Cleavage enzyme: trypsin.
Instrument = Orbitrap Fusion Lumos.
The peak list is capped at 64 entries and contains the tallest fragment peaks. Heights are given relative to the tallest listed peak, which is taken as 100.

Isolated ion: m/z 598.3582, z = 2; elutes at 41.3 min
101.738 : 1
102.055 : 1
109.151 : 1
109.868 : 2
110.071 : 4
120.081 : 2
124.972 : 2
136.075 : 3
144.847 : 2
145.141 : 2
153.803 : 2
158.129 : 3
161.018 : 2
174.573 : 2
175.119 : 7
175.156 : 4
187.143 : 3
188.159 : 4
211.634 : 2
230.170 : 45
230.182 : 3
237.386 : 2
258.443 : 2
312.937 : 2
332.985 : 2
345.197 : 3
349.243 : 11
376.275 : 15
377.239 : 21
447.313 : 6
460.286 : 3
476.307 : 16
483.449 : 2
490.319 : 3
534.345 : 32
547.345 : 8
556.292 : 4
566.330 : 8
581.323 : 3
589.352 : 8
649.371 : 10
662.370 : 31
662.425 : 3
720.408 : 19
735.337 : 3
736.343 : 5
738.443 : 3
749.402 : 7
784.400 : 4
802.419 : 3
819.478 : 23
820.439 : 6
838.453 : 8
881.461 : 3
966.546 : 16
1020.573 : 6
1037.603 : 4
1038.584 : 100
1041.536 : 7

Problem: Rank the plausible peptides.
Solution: [TMT6plex]-FVADSAK[TMT6plex]
Probability correct: 0.99

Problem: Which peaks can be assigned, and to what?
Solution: y(1) at 376.28 | y(2) at 447.31 | y(3) at 534.35 | y(4) at 649.37 | y(5) at 720.41 | y(6) at 819.48 | b(1) at 377.24 | b(2) at 476.31 | b(3) at 547.35 | b(4) at 662.37 | b(5) at 749.40 | b(6) at 820.44 | a(1) at 349.24 | parent-H2O 2+ at 589.35 | imm F at 120.08 | intact tag at 230.17